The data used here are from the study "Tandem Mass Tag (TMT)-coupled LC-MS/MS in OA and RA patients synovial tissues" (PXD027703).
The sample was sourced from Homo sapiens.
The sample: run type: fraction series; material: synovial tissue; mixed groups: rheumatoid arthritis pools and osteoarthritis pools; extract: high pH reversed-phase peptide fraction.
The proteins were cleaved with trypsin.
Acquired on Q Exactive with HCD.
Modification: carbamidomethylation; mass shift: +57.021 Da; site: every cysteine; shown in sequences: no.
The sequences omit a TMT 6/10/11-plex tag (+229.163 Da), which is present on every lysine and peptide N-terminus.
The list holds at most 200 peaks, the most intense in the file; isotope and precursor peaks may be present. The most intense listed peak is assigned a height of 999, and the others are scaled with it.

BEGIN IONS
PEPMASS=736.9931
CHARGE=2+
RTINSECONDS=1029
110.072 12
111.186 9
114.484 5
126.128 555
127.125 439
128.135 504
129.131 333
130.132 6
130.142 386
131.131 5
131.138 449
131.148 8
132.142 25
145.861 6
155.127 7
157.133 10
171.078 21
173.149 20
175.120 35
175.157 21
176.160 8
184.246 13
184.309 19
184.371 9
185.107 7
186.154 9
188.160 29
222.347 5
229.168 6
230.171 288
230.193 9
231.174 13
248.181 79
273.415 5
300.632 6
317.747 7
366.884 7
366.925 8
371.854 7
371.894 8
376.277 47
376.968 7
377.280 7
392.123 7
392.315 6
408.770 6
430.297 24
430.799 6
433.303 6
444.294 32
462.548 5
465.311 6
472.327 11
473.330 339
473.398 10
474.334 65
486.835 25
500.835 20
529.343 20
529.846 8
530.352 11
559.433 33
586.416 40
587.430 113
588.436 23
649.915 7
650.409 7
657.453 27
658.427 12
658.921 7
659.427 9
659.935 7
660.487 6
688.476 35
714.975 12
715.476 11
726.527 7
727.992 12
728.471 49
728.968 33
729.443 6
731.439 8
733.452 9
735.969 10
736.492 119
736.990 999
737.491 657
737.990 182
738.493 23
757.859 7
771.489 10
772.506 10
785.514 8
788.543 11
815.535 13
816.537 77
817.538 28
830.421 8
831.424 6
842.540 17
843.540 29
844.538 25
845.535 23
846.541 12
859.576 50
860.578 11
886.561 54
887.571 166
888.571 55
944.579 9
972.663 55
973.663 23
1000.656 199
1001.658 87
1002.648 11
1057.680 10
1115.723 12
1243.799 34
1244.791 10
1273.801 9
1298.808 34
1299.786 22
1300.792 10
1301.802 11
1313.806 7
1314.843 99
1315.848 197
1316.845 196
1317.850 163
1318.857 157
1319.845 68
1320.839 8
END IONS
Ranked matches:
#1 KTQALPK (confidence 0.99)
Error: +1.5 ppm | Matched intensity: 77% | Cleavages seen: 6 of 6 | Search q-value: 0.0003 | Source protein: Adenosine kinase (ADK, P55263) | Measured neutral mass: 1471.972 Da | Order not shown by the fragments: none
Peak annotations:
m/z 126.128: reporter ion
m/z 127.125: reporter ion
m/z 128.135: reporter ion
m/z 129.131: reporter ion
m/z 130.132: reporter ion
m/z 130.142: reporter ion
m/z 131.131: reporter ion
m/z 131.138: reporter ion
m/z 131.148: reporter ion
m/z 132.142: reporter ion+i
m/z 230.171: tag ion
m/z 231.174: tag ion+i
m/z 376.277: y1
m/z 377.280: y1+i
m/z 444.294: b4(2+)
m/z 473.330: y2
m/z 474.334: y2+i
m/z 500.835: b5(2+)
m/z 559.433: a1
m/z 586.416: y3
m/z 587.430: b1
m/z 588.436: b1+i
m/z 657.453: y4
m/z 660.487: a2
m/z 688.476: b2
m/z 727.992: precursor-H2O(2+)
m/z 728.471: precursor-NH3(2+)
m/z 728.968: precursor-NH3(2+)+i
m/z 736.990: precursor(2+)
m/z 737.491: precursor(2+)+i
m/z 737.990: precursor(2+)+2i
m/z 738.493: precursor(2+)+3i
m/z 785.514: y5
m/z 788.543: a3
m/z 816.537: b3
m/z 817.538: b3+i
m/z 859.576: a4
m/z 860.578: a4+i
m/z 886.561: y6
m/z 887.571: b4
m/z 888.571: b4+i
m/z 972.663: a5
m/z 973.663: a5+i
m/z 1000.656: b5
m/z 1001.658: b5+i